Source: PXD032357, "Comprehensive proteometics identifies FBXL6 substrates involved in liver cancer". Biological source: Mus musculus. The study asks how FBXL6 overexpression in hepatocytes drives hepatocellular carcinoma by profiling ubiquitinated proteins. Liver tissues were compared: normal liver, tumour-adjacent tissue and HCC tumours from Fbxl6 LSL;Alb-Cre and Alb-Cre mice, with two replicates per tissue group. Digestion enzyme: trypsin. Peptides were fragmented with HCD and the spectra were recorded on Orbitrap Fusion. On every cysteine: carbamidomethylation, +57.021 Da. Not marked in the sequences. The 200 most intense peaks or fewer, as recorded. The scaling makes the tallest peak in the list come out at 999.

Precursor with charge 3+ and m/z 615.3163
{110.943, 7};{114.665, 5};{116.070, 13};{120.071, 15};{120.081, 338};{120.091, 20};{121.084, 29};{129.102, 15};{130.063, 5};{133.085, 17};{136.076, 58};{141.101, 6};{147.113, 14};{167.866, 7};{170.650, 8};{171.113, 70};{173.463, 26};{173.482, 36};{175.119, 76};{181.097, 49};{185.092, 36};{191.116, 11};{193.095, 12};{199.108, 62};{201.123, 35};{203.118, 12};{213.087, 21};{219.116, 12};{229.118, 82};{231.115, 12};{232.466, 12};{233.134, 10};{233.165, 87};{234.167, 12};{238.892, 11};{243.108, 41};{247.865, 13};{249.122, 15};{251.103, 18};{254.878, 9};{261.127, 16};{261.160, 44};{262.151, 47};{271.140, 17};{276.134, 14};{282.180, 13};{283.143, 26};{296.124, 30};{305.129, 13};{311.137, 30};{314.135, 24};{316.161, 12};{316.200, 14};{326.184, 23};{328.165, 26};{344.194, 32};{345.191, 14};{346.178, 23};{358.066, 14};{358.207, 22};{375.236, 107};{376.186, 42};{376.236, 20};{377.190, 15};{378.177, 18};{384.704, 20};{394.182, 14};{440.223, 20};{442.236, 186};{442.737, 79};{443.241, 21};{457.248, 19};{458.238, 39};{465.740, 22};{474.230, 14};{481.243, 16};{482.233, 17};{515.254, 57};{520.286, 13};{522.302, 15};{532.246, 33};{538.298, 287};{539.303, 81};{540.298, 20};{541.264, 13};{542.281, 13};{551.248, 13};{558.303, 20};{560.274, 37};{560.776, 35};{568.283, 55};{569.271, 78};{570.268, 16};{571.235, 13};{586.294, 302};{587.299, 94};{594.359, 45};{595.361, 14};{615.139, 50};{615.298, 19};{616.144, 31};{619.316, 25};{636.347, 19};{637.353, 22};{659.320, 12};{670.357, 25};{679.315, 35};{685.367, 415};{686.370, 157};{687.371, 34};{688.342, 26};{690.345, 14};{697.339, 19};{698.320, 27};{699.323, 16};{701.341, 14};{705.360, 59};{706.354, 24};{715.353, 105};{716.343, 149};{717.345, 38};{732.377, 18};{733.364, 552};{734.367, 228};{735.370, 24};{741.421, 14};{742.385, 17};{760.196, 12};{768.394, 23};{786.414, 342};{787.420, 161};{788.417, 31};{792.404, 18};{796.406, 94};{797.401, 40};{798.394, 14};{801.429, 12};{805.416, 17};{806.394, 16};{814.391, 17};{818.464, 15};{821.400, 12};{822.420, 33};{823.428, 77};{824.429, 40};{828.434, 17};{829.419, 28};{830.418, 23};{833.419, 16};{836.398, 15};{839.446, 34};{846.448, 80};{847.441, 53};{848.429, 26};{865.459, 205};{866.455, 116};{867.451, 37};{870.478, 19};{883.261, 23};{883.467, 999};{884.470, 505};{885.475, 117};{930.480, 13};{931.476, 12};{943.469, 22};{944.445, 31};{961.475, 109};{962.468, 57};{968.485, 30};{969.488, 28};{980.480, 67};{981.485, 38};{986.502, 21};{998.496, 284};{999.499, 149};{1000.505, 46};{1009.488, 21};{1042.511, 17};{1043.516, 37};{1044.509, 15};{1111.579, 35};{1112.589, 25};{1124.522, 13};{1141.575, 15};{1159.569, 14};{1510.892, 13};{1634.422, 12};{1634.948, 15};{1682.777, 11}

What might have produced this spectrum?
K(gg)TNGAFIDPTFYLSR - 99%

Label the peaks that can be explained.
y1 (175.119) | y2 (262.151) | y3 (375.236) | y4 (538.298) | y5 (685.367) | y6 (786.414) | y7 (883.467) | y7 2+ (442.236) | y8 (998.496) | y9 (1111.579) | b2 (344.194) | b3 (458.238) | b4 (515.254) | b5 (586.294) | b6 (733.364) | b7 (846.448) | b8 (961.475) | b8 2+ (481.243) | b10 (1159.569) | y3-NH3 (358.207) | y4-H2O (520.286) | y6-H2O 2+ (384.704) | y7-H2O (865.459) | y8-H2O (980.480) | y14-H2O 2+ (792.404) | b2-H2O (326.184) | b3-H2O (440.223) | b5-H2O (568.283) | b5-NH3 (569.271) | b6-H2O (715.353) | b6-NH3 (716.343) | b7-H2O (828.434) | b7-NH3 (829.419) | b8-H2O (943.469) | b8-NH3 (944.445) | b10-H2O (1141.575) | a2 (316.200) | a5 (558.303) | internal-PT-CO (171.113) | internal-PT-H2O (181.097) | internal-DP-CO (185.092) | internal-PT (199.108) | internal-LS (201.123) | internal-DP (213.087) | internal-ID (229.118) | internal-TF-H2O (231.115) | internal-FI-CO (233.165) | internal-TF (249.122) | internal-FI (261.160) | internal-GAF (276.134) | internal-FY-CO (283.143) | internal-DPT-H2O (296.124) | internal-FY (311.137) | internal-DPT (314.135) | internal-PTF-H2O (328.165) | internal-PTF (346.178) | internal-FID (376.186) | imm F (120.081) | imm Y (136.076) | imm F isotope (121.084) | internal-FI-CO isotope (234.167) | y3 isotope (376.236) | internal-FID isotope (377.190) | y7 2+ isotope (442.737) | y7 2+ 2nd isotope (443.241) | y4 isotope (539.303) | b5 isotope (587.299) | y5 isotope (686.370) | y5 2nd isotope (687.371) | b6-NH3 isotope (717.345) | b6 isotope (734.367) | b6 2nd isotope (735.370) | y6 isotope (787.420) | y6 2nd isotope (788.417) | b7-NH3 isotope (830.418) | y7-H2O isotope (866.455) | y7-H2O 2nd isotope (867.451) | y7 isotope (884.470) | y7 2nd isotope (885.475) | y8-H2O isotope (981.485) | y8 isotope (999.499) | y8 2nd isotope (1000.505) | y9 isotope (1112.589)
Likely also present: GGAGYWNSLFR (2+), giving b4 (243.108) | y4 (522.302) | y5 (636.347) | y6 (822.420) | y8 (1042.511)